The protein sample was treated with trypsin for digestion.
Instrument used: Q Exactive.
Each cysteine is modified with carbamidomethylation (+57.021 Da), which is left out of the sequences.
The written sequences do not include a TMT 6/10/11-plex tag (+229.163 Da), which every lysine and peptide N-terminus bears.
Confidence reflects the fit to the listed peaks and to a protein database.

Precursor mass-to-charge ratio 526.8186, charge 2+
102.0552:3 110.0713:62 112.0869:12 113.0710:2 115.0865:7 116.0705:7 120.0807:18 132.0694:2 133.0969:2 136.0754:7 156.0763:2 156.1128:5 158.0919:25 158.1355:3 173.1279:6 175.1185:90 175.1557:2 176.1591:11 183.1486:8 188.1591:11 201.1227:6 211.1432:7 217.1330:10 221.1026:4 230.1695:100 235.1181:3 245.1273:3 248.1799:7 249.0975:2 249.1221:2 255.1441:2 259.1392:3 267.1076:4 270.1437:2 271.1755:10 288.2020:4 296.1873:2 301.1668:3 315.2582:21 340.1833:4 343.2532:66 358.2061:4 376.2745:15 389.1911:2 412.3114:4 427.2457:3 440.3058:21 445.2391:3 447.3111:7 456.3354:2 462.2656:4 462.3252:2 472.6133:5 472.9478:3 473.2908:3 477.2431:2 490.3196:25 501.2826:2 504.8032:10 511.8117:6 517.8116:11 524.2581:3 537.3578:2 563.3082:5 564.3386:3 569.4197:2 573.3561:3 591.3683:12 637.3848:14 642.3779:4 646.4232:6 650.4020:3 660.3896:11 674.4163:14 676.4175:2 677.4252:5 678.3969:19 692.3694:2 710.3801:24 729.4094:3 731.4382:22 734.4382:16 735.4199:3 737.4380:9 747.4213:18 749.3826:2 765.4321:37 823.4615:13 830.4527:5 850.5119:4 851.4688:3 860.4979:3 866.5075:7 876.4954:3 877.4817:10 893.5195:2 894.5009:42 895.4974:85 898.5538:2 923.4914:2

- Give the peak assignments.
  175.1185 [y(1) +R], 288.2020 [y(2) +L], 462.2656 [y(4) +SS], 563.3082 [y(5) +T], 710.3801 [y(6) +F], 343.2532 [b(1) +L], 490.3196 [b(2) +F], 591.3683 [b(3) +T], 678.3969 [b(4) +S], 765.4321 [b(5) +S], 158.0919 [y(1)-NH3], 271.1755 [y(2)-NH3], 358.2061 [y(3)-NH3], 445.2391 [y(4)-NH3], 692.3694 [y(6)-H2O], 573.3561 [b(3)-H2O], 660.3896 [b(4)-H2O], 747.4213 [b(5)-H2O], 860.4979 [b(6)-H2O], 315.2582 [a(1)], 462.3252 [a(2)], 650.4020 [a(4)], 737.4380 [a(5)], 517.8116 [parent-H2O^2], 112.0869 [immonium R-NH3], 120.0807 [immonium F], 230.1695 [intact tag]

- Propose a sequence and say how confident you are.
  {"LFTSSLR": "99%"}

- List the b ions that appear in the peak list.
  b1, b2, b3, b4 and b5.

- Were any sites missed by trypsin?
  None were missed.

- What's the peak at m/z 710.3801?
  Peak m/z 710.3801 -> y(6): the last 6 residues (FTSSLR), charge 1+.